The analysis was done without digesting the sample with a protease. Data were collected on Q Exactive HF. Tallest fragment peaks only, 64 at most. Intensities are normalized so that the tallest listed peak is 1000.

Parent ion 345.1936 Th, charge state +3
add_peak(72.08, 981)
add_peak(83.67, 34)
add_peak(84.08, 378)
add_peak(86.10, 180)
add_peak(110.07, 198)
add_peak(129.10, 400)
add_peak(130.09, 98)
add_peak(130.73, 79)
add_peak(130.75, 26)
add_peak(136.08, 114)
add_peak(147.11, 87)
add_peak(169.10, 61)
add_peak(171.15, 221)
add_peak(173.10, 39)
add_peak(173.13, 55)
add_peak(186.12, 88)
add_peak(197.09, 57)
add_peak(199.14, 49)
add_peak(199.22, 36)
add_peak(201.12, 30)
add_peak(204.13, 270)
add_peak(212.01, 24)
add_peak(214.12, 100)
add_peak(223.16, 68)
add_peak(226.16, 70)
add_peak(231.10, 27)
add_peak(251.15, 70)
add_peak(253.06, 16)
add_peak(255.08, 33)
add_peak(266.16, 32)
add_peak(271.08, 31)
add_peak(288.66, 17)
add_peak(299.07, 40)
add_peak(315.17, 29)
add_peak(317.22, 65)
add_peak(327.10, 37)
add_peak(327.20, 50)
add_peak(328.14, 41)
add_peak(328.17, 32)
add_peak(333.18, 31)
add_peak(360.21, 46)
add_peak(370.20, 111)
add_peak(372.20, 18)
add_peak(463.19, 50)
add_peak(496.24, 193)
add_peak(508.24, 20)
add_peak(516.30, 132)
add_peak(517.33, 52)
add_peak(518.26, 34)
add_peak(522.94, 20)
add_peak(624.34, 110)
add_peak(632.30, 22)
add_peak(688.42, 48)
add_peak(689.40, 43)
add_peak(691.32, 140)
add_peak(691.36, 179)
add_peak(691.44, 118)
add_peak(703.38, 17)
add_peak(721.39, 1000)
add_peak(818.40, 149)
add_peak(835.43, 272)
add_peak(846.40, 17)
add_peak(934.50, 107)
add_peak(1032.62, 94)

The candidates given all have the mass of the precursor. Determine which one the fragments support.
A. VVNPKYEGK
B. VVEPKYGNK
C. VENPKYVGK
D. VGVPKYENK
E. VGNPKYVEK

Option A, VVNPKYEGK. Matches (b and y ions) = 9 for A, 4 for B, 3 for C, 2 for D and 2 for E.

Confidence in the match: 0.99
Fragment assignments:
| m/z | ion |
|---|---|
| 147.11 | y1 +K |
| 204.13 | y2 +G |
| 333.18 | y3 +E |
| 496.24 | y4 +Y |
| 624.34 | y5 +K |
| 721.39 | y6 +P |
| 835.43 | y7 +N |
| 934.50 | y8 +V |
| 199.14 | b2 +VV |
| 129.10 | y1-H2O |
| 130.09 | y1-NH3 |
| 186.12 | y2-H2O |
| 315.17 | y3-H2O |
| 703.38 | y6-H2O |
| 818.40 | y7-NH3 |
| 171.15 | a2 |
| 214.12 | int VN |
| 226.16 | int PK |
| 518.26 | int PKYE |
| 72.08 | Imm-V |
| 84.08 | Imm-K-NH3 |
| 136.08 | Imm-Y |